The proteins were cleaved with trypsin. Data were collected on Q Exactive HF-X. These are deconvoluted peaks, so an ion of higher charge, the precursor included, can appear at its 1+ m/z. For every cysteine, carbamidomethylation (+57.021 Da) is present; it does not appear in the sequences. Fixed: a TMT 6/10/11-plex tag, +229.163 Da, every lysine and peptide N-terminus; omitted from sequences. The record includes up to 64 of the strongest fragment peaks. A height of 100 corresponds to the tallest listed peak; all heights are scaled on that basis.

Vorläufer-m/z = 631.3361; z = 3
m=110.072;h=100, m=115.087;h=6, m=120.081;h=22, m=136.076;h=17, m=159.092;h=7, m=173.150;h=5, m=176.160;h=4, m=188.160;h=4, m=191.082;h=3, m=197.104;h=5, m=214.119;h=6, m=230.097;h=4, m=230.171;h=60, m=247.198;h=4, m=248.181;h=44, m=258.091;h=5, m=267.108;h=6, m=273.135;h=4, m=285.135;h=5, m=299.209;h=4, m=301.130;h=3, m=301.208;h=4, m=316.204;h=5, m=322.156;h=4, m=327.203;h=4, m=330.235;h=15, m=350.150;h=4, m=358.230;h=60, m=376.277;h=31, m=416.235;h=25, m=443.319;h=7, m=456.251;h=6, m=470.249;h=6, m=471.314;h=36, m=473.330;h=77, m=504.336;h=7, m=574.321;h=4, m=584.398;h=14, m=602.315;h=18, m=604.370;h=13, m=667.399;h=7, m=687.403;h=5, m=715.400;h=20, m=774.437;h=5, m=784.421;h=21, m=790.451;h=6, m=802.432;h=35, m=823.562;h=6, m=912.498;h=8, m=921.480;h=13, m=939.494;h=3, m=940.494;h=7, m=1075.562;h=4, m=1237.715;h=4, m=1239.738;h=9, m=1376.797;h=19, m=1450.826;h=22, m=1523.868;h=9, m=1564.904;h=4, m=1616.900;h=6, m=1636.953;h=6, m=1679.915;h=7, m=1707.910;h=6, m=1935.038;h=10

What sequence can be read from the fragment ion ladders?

Precursor m/z = 631.3361, charge = 3+, neutral mass = 1890.986 Da.

Take water plus a proton (19.018) as the start and read the y series from the C-terminus:
y1 376.277: +357.259 = K(+229.16)
y2 473.330: +97.053 = P
y3 604.370: +131.040 = M
y4 790.451: +186.081 = W
How far from the last y ion to MH+? 1101.54 = a stretch that the mass alone does not identify

Take a proton (1.007) as the start and read the b series from the N-terminus:
b1 301.208: +300.201 = A with the terminal +229.16
b2 416.235: +115.027 = D
b3 602.315: +186.080 = W
b4 715.400: +113.085 = L/I
b5 802.432: +87.032 = S
b6 939.494: +137.062 = H

The complement of y 790.451 lies 163.06 from b 939.494: Y

For the matched peptide, ADWLSHYWMPK, the calculated mass is 1890.986 Da. The steps do not tell L from I, so the letters chosen there are not shown by the ladders.

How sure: very strong
Interpreted peaks: y1 376.277; y2 473.330; y3 604.370; y4 790.451; b1 301.208; b2 416.235; b3 602.315; b4 715.400; b5 802.432; b6 939.494; b6²⁺ 470.249; b5-H2O 784.421; b6-H2O 921.480; a3 574.321; a4 687.403; a5 774.437; internal HY-CO 273.135; internal HY 301.130; internal YW-CO 322.156; internal YW 350.150; H immonium 110.072; Y immonium 136.076; W immonium 159.092; cleaved tag 230.171